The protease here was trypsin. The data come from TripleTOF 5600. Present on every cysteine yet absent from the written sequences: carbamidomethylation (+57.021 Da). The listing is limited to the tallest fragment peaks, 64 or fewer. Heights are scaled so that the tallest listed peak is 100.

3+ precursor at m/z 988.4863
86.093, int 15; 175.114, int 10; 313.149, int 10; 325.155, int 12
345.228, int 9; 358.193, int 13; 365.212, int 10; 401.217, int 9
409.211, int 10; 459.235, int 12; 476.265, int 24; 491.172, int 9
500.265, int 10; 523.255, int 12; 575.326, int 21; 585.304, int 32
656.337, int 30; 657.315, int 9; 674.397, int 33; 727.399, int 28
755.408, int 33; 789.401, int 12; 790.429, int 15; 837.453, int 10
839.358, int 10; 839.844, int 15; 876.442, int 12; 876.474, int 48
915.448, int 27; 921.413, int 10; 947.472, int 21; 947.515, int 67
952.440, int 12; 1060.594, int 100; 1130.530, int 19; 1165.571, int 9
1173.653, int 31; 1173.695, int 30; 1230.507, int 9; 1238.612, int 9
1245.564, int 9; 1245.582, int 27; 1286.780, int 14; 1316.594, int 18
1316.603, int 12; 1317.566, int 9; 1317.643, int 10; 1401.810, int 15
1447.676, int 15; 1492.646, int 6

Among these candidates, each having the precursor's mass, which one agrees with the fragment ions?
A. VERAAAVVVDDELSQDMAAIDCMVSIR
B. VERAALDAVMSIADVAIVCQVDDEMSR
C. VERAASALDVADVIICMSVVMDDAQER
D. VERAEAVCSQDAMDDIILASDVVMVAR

VERAEAVCSQDAMDDIILASDVVMVAR, choice D. The b and y ions that match come to 1 for A, 1 for B, 0 for C and 17 for D.

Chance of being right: 99%
Fragment annotation: y3 +VAR (345.228), y4 +M (476.265), y5 +V (575.326), y6 +V (674.397), y8 +SD (876.474), y9 +A (947.515), y10 +L (1060.594), y11 +I (1173.653), y12 +I (1286.780), y13 +D (1401.810), b5 (585.304), b6 +A (656.337), b7 +V (755.408), b8 +C (915.448), b10 +SQ (1130.530), b11 +D (1245.564), b12 +A (1316.594), b15 2+ +MDD (839.358), b17 2+ +II (952.440), y4-NH3 (459.235), y23-H2O 2+ (1245.582)